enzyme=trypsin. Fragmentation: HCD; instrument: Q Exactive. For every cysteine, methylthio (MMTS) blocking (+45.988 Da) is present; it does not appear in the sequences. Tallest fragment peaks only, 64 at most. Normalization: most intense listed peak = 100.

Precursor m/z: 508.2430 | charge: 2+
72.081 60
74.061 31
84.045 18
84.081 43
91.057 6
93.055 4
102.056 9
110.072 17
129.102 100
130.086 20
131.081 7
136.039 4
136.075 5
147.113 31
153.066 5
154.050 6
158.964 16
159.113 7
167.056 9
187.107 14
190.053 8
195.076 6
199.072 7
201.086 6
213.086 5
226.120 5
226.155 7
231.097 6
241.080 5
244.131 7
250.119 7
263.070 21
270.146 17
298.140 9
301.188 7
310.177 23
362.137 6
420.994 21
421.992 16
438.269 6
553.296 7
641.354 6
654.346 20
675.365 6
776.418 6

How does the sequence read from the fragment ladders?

The precursor at m/z 508.2430 with charge 2+ has a neutral mass of 1014.471 Da.

Start at 19.018 (water plus a proton) and follow the y series from the C-terminus:
y1 147.113: +128.095 = K
y2 310.177: +163.064 = Y
y3 438.269: +128.092 = K
y4 553.296: +115.027 = D
y5 654.346: +101.050 = T
Going from the last y ion to the whole peptide (MH+): 361.13 = residues not identified by this step

b ladder, read from the N-terminal end, beginning with a proton (1.007):
b2 263.070: +262.063 = possibly C(+45.99) + L/I, or D + M(+15.99), or M + M (order not shown)
b3 362.137: +99.067 = V

What the steps support is {262.063}VTDKYK; they leave the rest open.

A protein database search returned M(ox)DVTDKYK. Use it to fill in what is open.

M(ox)D weighs 262.062, for the gap of 262.063.
Calculated mass 1014.469 Da; observed 1014.471 Da.

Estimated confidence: 0.99
Assignments: 72.081 imm V, 74.061 imm T, 84.081 imm K-NH3, 129.102 y(1)-H2O, 130.086 y(1)-NH3, 136.075 imm Y, 147.113 y(1), 199.072 b(2)-CH4SO, 263.070 b(2), 298.140 b(3)-CH4SO, 310.177 y(2), 362.137 b(3), 438.269 y(3), 553.296 y(4), 654.346 y(5)